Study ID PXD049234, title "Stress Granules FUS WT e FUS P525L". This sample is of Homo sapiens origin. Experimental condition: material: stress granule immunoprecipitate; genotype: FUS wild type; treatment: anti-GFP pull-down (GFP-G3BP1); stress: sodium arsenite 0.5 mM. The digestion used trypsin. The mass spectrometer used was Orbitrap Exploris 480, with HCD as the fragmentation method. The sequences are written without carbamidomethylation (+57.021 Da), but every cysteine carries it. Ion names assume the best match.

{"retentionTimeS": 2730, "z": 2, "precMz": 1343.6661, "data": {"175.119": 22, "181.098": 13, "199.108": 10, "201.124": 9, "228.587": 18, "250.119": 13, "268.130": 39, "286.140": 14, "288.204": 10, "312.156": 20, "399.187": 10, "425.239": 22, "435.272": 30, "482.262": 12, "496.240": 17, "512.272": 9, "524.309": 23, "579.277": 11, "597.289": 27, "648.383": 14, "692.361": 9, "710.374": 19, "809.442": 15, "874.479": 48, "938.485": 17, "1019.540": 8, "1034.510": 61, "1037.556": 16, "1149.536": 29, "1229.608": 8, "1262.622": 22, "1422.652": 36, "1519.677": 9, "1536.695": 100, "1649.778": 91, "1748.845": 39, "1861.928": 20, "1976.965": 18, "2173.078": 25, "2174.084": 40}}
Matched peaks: 1536.695 y12; 1649.778 y13; 1034.510 y8; 874.479 y7; 2174.084 y18 M+1; 268.130 internal PTS-H2O; 1748.845 y14; 1422.652 y11; 435.272 y3; 1149.536 y9; 597.289 internal PTSPVD; 2173.078 y18; 524.309 internal PVDLV; 1262.622 y10; 175.119 y1; 425.239 internal PVDL; 1861.928 y15; 312.156 internal PVD; 710.374 b7; 1976.965 y16; 496.240 b5-H2O; 938.485 b9; 1037.556 b10; 648.383 y5; 286.140 internal PTS; 181.098 internal PT-H2O; 482.262 internal PTSPV; 399.187 internal SPVD; 199.108 internal PT; 288.204 y2; 692.361 b7-H2O; 201.124 a2; 1519.677 y12-NH3; 1019.540 b10-H2O; 1229.608 y21^2
Interpretation: DLPTSPVDLVINCLDCPENVFLR (99%)
Elemental formula: C117H188N30O38S2
Theoretical neutral mass: 2685.3142 Da
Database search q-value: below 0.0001
Protein: Enhancer of mRNA-decapping protein 3 (EDC3, Q96F86)
Location: 398-420
Taxon: Homo sapiens